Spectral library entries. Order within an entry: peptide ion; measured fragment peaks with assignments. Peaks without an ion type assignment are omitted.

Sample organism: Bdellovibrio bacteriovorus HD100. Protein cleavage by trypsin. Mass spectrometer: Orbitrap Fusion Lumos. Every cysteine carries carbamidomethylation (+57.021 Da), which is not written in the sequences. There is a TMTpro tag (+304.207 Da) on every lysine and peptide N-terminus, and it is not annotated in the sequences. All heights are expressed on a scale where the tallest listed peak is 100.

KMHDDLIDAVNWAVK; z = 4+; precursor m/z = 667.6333
159.091 45 Imm-W
258.123 3 int WA
273.134 6 int NW-28
301.129 7 int NW
305.214 4 cleaved tag
372.165 7 int NWA
374.217 4 b4^3
412.560 64 b5^3
450.255 33 b6^3
451.319 90 y1
487.950 6 b7^3
503.311 9 b3^2
526.292 100 b8^3
549.971 27 b9^3
550.387 89 y2
560.824 15 b4^2
618.337 51 b5^2
621.424 55 y3
674.879 48 b6^2
683.035 5 b12^3
731.421 24 b7^2
788.934 83 b8^2
807.503 10 y4
824.452 69 b9^2
873.986 20 b10^2
921.544 7 y5
931.007 34 b11^2
Conf.: 99%